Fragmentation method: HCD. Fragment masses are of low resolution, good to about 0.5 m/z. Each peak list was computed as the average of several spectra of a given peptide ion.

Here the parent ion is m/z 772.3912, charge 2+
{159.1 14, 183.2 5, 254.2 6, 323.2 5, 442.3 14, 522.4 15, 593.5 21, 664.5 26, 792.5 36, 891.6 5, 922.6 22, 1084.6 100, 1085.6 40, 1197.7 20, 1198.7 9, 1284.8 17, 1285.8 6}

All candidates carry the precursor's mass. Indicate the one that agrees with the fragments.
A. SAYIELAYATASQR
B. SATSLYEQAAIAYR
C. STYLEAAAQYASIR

It is B, SATSLYEQAAIAYR. How many b and y ions match? 1 for A, 8 for B and 0 for C.

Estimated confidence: very high
Ion assignments: {"159.1": "b2", "442.3": "b5-18", "522.4": "y4", "593.5": "y5", "664.5": "y6", "792.5": "y7", "1084.6": "y9", "1085.6": "y9+i", "1197.7": "y10", "1198.7": "y10+i", "1284.8": "y11", "1285.8": "y11+i"}